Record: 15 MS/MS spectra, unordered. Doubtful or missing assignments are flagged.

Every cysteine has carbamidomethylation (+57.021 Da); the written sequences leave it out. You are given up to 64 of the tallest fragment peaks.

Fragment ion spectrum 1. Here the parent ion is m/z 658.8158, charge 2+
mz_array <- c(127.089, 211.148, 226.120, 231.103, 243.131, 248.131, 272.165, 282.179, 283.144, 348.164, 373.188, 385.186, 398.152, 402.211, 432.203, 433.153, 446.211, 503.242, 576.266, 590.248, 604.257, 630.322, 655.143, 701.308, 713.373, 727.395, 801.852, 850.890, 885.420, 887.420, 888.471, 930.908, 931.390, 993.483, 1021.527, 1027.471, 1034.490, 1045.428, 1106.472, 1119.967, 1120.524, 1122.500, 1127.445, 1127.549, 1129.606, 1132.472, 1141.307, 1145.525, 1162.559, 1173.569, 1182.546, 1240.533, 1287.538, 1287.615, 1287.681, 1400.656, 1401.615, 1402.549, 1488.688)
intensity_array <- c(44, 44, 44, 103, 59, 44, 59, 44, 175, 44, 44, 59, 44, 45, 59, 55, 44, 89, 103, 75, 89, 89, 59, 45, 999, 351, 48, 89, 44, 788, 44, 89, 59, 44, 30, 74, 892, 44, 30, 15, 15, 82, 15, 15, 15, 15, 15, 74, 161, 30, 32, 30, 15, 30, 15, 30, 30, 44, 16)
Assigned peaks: -
Rank 1: no reliable match
Measured neutral mass: 1315.617 Da

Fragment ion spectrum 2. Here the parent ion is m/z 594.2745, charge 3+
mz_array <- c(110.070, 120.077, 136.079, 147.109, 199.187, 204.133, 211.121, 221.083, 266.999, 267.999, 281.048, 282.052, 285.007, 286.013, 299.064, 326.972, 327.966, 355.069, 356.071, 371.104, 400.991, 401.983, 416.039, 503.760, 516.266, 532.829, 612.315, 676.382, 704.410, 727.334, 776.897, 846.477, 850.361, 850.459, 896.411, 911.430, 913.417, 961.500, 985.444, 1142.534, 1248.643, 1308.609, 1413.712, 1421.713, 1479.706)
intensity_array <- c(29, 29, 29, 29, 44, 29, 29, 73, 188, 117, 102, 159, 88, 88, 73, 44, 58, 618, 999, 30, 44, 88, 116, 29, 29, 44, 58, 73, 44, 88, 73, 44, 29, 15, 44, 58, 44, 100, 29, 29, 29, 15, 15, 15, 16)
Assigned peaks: -
Rank 1: no reliable match
Measured neutral mass: 1779.802 Da

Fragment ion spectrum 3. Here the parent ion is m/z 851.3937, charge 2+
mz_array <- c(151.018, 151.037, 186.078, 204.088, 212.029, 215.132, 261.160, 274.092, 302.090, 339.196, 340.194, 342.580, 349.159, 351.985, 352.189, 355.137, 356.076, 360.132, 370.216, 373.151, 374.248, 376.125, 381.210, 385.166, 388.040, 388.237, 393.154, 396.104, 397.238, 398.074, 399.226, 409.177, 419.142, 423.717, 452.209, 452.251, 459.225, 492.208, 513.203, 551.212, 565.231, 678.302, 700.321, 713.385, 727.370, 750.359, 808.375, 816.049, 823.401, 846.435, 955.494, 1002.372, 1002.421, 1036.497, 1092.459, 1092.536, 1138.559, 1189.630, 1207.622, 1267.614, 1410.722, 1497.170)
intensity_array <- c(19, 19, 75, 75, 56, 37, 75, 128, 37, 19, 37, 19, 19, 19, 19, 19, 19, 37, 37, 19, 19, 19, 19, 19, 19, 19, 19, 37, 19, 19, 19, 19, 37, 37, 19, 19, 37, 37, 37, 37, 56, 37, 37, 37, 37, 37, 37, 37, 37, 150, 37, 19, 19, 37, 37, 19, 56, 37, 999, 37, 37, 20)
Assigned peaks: -
Rank 1: unknown
Measured neutral mass: 1700.773 Da

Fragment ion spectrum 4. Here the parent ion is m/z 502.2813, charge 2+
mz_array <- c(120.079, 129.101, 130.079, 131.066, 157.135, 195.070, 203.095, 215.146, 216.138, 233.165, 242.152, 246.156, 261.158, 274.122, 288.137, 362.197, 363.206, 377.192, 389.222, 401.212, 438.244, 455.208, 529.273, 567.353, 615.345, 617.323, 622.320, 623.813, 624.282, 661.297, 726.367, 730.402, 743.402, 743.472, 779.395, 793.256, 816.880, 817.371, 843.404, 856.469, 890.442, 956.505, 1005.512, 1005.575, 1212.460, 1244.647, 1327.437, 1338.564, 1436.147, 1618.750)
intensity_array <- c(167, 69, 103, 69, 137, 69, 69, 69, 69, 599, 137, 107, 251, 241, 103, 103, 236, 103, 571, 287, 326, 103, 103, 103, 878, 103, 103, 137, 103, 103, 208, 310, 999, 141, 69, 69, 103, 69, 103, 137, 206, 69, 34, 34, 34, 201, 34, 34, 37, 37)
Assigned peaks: -
Rank 1: no peptide assigned
Measured neutral mass: 1002.548 Da

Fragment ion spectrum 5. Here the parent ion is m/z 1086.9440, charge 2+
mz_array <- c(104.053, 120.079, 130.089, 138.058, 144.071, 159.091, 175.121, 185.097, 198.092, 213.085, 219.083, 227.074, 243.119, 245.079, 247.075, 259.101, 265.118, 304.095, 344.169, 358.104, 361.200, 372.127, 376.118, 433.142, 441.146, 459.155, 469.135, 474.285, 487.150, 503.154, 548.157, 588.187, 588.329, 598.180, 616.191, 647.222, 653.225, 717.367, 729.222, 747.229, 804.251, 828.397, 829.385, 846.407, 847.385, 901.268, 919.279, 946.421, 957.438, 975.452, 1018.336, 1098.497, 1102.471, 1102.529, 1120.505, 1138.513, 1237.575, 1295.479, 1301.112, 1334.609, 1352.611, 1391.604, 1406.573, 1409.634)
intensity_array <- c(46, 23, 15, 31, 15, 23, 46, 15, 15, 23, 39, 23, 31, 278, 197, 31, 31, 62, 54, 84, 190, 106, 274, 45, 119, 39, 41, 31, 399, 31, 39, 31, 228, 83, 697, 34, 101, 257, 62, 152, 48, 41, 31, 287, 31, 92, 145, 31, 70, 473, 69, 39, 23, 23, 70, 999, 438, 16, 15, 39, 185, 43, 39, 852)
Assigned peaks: -
Rank 1: no confident match
Measured neutral mass: 2171.873 Da

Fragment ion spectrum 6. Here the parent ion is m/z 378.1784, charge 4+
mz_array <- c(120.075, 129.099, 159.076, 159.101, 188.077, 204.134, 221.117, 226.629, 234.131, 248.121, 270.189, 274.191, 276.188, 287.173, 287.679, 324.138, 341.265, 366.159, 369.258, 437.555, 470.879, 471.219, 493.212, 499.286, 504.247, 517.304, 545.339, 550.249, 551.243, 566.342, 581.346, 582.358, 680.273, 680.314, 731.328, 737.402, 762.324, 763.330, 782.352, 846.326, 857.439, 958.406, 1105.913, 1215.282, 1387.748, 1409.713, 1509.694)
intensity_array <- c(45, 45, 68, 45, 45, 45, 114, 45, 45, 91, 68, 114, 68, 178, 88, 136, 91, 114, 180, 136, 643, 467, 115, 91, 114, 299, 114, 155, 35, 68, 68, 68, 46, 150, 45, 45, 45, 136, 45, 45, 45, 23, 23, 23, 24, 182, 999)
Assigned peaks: -
Rank 1: unidentified
Measured neutral mass: 1508.684 Da

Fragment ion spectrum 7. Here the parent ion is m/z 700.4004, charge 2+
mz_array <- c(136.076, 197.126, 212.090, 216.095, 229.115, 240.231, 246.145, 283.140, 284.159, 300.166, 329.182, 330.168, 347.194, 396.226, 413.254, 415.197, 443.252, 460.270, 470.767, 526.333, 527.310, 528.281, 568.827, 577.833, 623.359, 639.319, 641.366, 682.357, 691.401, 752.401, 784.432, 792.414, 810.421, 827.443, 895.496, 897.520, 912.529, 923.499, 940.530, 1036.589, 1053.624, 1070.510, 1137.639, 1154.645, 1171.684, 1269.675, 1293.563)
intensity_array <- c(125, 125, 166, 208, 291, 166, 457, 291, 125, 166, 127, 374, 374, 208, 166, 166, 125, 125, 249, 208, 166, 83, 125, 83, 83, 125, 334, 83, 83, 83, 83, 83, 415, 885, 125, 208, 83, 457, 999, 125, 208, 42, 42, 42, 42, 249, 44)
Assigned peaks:
| m/z | ion |
|---|---|
| 940.530 | b10 |
| 827.443 | b9 |
| 923.499 | b10-NH3 |
| 810.421 | b9-NH3 |
| 330.168 | y3-NH3 |
| 347.194 | y3 |
| 470.767 | b10++ |
| 527.310 | b11++ |
| 329.182 | y3-H2O |
| 443.252 | y4-NH3 |
| 1036.589 | b11-NH3 |
| 577.833 | y12-NH3++ |
| 691.401 | prec-H2O++ |
| 912.529 | a10 |
| 1171.684 | y12 |
Rank 1: EVAARAAGTLLAEK
Match confidence: 35%
Other contenders: anything else (confidence 65%)
Measured neutral mass: 1398.786 Da

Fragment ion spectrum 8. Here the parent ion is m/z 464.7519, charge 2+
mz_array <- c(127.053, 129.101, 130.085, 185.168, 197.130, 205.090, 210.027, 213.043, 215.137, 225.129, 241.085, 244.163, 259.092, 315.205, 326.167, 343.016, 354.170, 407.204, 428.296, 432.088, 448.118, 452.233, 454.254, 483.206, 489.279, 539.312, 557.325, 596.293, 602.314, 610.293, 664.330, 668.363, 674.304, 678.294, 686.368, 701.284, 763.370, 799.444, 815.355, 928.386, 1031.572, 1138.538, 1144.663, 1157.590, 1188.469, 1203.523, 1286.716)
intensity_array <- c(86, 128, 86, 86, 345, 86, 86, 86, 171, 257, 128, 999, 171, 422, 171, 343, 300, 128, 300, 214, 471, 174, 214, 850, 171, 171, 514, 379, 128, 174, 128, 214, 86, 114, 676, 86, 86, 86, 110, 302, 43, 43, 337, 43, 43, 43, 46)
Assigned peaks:
| m/z | ion |
|---|---|
| 483.206 | b4 |
| 557.325 | y5-H2O |
| 315.205 | y3-H2O |
| 596.293 | b5 |
| 354.170 | b3 |
| 215.137 | y4-NH3++ |
| 326.167 | a3 |
| 129.101 | y1-H2O |
| 241.085 | b2 |
| 130.085 | y1-NH3 |
| 799.444 | y7-H2O |
Rank 1: (pyro)-QELELSVK
Match confidence: 25%
Other contenders: anything else (confidence 75%)
Measured neutral mass: 927.489 Da

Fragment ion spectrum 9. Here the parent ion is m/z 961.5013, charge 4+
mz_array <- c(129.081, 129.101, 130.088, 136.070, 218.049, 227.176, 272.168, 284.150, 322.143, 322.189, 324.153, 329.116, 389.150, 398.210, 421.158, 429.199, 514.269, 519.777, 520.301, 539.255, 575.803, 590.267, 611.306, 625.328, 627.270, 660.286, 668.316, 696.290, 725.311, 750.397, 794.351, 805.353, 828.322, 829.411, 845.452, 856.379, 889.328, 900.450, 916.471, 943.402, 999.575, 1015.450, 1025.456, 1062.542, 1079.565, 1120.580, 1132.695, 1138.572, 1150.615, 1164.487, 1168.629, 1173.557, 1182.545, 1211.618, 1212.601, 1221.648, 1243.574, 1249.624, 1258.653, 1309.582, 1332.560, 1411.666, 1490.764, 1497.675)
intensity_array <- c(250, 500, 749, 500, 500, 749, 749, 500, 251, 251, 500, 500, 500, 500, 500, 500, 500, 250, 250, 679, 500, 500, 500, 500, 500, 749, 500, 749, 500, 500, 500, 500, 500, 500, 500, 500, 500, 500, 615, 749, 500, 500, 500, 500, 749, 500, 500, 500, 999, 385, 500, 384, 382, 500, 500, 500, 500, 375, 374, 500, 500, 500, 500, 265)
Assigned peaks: -
Rank 1: no reliable match
Measured neutral mass: 3841.976 Da

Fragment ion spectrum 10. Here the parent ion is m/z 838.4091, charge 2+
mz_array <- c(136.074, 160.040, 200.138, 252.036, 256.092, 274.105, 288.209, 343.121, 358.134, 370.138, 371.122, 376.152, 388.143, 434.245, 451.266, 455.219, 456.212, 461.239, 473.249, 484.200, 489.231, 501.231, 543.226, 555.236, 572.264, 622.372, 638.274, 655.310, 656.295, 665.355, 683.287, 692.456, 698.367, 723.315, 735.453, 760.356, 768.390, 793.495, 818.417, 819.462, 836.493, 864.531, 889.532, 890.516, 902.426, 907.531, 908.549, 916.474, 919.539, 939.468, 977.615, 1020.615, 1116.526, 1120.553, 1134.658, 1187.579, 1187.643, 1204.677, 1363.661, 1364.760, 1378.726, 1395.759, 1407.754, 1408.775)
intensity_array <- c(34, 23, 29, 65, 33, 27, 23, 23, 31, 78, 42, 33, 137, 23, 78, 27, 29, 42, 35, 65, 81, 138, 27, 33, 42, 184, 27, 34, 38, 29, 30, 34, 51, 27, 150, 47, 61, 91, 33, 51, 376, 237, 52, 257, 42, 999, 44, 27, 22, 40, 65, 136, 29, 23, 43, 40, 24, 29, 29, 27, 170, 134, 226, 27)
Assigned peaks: -
Rank 1: no confident match
Measured neutral mass: 1674.804 Da

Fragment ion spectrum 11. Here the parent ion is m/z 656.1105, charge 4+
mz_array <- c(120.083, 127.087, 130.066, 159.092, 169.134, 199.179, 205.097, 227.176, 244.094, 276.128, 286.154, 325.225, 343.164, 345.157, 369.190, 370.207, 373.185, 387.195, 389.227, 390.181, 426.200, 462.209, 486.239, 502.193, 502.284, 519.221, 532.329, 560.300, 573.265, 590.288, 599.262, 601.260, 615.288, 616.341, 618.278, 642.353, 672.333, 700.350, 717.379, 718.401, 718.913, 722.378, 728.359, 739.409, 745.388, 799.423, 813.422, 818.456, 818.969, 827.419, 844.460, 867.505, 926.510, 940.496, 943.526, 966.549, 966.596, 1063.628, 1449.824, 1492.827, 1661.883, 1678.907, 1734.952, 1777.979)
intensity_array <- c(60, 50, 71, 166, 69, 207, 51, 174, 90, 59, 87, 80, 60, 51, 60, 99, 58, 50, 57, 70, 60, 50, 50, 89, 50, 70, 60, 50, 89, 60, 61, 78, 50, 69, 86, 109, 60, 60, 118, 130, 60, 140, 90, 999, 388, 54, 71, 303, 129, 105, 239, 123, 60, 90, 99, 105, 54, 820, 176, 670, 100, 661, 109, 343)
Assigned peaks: -
Rank 1: unknown
Measured neutral mass: 2620.413 Da

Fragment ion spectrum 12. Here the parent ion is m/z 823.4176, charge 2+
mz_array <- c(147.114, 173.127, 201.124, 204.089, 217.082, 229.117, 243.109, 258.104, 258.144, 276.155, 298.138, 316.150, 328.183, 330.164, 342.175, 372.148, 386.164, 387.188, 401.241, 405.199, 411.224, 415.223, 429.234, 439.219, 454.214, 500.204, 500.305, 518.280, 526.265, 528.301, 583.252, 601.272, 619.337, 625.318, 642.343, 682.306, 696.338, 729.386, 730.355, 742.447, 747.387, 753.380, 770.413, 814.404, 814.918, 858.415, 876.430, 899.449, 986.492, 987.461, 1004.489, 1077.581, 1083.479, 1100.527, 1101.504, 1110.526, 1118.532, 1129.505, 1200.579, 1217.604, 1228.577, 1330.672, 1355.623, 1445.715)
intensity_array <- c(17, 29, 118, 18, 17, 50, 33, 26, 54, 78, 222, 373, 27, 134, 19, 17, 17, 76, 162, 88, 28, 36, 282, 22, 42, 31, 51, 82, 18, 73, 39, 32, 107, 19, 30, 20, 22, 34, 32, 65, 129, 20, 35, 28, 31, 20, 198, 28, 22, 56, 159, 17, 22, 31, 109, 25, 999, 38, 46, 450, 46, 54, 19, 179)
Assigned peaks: -
Rank 1: no confident match
Measured neutral mass: 1644.821 Da

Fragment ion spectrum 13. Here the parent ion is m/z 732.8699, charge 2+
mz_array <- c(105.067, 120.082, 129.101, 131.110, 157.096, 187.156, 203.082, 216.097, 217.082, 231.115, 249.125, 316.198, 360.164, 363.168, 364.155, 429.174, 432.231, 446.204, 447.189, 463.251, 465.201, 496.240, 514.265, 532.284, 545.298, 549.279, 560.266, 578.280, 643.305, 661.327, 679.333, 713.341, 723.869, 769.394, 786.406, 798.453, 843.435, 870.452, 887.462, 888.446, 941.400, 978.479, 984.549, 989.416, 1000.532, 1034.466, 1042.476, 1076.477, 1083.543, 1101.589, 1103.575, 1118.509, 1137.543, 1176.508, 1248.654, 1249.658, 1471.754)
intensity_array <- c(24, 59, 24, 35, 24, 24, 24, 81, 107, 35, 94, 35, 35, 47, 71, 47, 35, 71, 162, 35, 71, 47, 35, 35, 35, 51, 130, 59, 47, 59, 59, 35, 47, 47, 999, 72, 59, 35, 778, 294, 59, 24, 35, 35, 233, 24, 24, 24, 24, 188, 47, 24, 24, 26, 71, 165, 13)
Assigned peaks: -
Rank 1: no reliable match
Measured neutral mass: 1463.725 Da

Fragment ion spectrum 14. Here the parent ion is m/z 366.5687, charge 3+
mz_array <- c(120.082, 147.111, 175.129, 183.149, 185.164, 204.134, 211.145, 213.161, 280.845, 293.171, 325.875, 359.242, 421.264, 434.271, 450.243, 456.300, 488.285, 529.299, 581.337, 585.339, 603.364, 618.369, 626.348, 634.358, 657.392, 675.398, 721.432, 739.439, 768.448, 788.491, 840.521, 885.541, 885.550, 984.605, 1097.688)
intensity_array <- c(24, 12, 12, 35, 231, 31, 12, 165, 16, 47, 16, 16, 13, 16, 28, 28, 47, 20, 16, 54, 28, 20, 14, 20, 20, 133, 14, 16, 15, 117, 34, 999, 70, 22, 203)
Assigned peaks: -
Rank 1: no peptide assigned
Measured neutral mass: 1096.684 Da

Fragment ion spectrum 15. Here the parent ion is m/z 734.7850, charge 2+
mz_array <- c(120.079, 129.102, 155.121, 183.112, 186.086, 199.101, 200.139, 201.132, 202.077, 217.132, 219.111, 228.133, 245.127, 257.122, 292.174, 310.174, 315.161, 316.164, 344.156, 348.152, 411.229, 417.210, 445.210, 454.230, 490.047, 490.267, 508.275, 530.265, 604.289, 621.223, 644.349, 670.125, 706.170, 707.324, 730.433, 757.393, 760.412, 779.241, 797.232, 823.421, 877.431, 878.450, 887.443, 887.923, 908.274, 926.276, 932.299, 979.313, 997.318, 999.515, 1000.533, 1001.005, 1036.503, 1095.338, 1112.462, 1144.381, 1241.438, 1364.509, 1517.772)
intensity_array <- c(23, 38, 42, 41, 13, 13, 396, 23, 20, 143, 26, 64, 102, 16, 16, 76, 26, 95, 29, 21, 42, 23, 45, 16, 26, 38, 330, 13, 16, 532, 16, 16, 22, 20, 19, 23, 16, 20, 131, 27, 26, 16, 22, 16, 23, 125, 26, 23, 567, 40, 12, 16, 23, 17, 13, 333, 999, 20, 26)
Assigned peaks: -
Rank 1: not identified
Measured neutral mass: 1467.555 Da

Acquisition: The material is from Sus scrofa domesticus. Sperm pellets extracted in urea/thiourea/CHAPS buffer, cleaned by 1D SDS-PAGE, in-gel trypsin digestion; nanoLC C18 180 min gradient on TripleTOF 5600, data-dependent acquisition for the spectral library and SWATH for quantification. Sample conditions: material: spermatozoa. The digesting enzyme was trypsin. Acquired on TripleTOF 5600.